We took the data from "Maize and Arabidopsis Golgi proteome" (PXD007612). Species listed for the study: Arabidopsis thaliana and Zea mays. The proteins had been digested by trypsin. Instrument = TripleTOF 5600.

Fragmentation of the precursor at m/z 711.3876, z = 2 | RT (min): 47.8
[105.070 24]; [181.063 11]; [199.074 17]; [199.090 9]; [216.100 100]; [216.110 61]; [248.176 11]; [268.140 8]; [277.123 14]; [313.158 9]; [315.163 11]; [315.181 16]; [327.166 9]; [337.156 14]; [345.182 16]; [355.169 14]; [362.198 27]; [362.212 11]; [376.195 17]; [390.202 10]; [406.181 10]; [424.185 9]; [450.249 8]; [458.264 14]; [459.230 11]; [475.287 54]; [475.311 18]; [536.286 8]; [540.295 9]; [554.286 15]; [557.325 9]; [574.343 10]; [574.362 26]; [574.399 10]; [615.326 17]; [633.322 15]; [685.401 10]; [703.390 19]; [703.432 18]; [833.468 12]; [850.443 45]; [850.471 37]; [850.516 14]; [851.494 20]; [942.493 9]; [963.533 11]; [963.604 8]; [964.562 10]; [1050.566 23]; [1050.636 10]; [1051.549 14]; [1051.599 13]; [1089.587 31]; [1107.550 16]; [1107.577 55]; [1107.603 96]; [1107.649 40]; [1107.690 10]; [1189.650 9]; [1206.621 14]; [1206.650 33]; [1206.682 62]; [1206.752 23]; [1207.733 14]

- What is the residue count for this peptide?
  13 residues.

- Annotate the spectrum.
  362.198 y3; 475.287 y4; 574.362 y5; 703.390 y6; 850.471 y7; 963.533 y8; 1050.566 y9; 1107.603 y10; 554.286 y10++; 1206.682 y11; 216.100 b2; 315.163 b3; 459.230 b5; 345.182 y3-NH3; 458.264 y4-NH3; 557.325 y5-NH3; 685.401 y6-H2O; 833.468 y7-NH3; 1089.587 y10-H2O; 1189.650 y11-NH3; 199.074 b2-NH3; 355.169 b4-NH3; 277.123 int. FE; 390.202 int. IFE

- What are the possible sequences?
  1. SQVGSIFEVLNTK (almost certain)

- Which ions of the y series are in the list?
  y3, y4, y5, y6, y7, y8, y9, y10 and y11.

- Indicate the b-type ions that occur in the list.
  b2, b3 and b5.

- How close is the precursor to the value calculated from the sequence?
  Against the calculated m/z of 711.3854, the error is +3.1 ppm.

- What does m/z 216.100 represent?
  m/z 216.100, ion b2, the first 2 residues (SQ), charge 1+.